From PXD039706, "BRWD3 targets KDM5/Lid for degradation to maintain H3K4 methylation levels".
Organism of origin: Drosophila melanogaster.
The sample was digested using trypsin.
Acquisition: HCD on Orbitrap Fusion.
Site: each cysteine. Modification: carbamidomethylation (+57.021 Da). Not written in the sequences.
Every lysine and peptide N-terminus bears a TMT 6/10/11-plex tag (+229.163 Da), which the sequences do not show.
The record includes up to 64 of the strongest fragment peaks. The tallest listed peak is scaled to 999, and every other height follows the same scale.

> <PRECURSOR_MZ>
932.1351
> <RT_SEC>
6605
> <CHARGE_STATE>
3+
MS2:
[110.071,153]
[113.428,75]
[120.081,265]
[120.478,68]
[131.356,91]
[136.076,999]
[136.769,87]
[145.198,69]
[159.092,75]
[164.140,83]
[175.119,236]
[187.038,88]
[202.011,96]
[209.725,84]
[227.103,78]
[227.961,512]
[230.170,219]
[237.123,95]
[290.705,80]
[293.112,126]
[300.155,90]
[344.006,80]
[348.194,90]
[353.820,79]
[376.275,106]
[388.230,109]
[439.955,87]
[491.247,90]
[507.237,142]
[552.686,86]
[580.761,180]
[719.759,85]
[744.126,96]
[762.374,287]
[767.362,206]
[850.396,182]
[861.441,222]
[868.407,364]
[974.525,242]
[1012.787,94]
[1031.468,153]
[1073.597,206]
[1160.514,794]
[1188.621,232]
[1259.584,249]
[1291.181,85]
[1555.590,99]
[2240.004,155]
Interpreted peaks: imm(F) (120.081); imm(Y) (136.076); y1 (175.119); tag ion (230.170); int YE (293.112); int AID (300.155); int YAI (348.194); y4 (388.230); b2 (491.247); y8 (762.374); b4 (767.362); b5-18 (850.396); y9 (861.441); b5 (868.407); y10 (974.525); b6 (1031.468); y11 (1073.597); b7 (1160.514); y12 (1188.621); b8 (1259.584)
Peptide matches:
1) CTFETYEVYAIDVIVSTGEGVGR (99%)
Modified residues: only the fixed ones
Molecular formula: C121[13C]4H193N28[15N]O41S
Precursor error: +3.6 ppm
Intensity explained: 63%
Neutral mass: 2793.383 Da
Residues whose order the peaks leave open: C1-T2, F3-E4, Y9-I11, S16-E19, G20-G22